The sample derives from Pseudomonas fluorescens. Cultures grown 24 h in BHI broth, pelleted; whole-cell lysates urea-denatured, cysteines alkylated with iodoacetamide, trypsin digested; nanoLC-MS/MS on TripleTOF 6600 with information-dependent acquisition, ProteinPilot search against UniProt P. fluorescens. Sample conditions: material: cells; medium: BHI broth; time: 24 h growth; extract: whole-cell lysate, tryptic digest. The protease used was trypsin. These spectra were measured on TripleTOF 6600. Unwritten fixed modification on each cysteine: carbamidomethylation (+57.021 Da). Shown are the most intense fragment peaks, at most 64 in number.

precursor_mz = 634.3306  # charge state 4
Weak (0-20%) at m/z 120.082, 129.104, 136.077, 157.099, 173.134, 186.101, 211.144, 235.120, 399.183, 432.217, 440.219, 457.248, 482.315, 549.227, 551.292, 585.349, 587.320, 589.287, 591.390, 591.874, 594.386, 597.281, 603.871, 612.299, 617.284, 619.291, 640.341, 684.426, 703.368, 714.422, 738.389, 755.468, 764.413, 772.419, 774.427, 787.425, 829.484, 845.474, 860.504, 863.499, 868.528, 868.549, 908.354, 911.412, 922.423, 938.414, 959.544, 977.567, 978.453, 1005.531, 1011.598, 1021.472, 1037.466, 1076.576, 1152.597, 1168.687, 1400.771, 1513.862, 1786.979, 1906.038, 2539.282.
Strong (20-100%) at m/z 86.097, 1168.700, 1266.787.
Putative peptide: AYGQEAQCILTMPLLEGLDGVKK
How sure: 90%
Mods: only the fixed ones
Precursor mass error: +0.5 ppm
Explained intensity: 22%
Backbone bonds with an ion: 7 of 22
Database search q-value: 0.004
Protein match: Tyrosine--tRNA ligase (tyrS, A0A109LK58)
Precursor neutral mass: 2533.293 Da
Order taken from the database: A1-E5, A6-Q7, T11-M12, P13-L15, E16-K23
Matched peaks: Imm-L/I = 86.097, y1-18 = 129.104, Imm-Y = 136.077, b5 = 549.227, y8 = 845.474, b8 = 908.354, y11 = 1168.687, y13 = 1400.771, y14 = 1513.862, y16 = 1786.979